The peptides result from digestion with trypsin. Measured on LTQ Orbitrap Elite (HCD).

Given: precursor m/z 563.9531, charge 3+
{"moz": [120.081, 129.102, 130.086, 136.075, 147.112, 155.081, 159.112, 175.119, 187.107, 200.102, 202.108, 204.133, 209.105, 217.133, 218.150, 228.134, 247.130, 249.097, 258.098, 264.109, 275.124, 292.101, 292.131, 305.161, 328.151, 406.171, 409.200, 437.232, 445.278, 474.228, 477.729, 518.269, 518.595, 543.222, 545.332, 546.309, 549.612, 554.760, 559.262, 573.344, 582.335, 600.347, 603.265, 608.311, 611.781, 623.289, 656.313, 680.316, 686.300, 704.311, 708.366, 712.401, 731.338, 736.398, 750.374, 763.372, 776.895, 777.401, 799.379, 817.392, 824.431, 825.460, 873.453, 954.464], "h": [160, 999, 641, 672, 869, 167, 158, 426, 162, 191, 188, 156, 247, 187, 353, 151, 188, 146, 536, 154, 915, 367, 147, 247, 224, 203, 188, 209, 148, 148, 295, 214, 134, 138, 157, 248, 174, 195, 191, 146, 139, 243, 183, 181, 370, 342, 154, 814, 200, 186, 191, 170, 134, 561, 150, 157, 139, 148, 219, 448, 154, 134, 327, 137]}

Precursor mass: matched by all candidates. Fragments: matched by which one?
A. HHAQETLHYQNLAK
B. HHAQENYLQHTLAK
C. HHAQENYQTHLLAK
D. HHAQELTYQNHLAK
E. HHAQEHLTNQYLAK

Option A: HHAQETLHYQNLAK.

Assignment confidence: confident, 99%
What each peak is: 147.112: y(1) | 218.150: y(2) | 445.278: y(4) | 573.344: y(5) | 736.398: y(6) | 873.453: y(7) | 437.232: y(7)++ | 708.366: y(12)++ | 776.895: y(13)++ | 518.269: y(13)+++ | 275.124: b(2) | 474.228: b(4) | 603.265: b(5) | 704.311: b(6) | 817.392: b(7) | 409.200: b(7)++ | 954.464: b(8) | 477.729: b(8)++ | 559.262: b(9)++ | 623.289: b(10)++ | 680.316: b(11)++ | 129.102: y(1)-H2O | 130.086: y(1)-NH3 | 328.151: b(3)-H2O | 686.300: b(6)-H2O | 799.379: b(7)-H2O | 763.372: b(13)-H2O++ | 247.130: a(2) | 200.102: internal-AQ | 209.105: internal-HA | 228.134: internal-NL | 292.131: internal-YQ | 406.171: internal-YQN | 136.075: imm(Y) | 777.401: y(13)++ isotope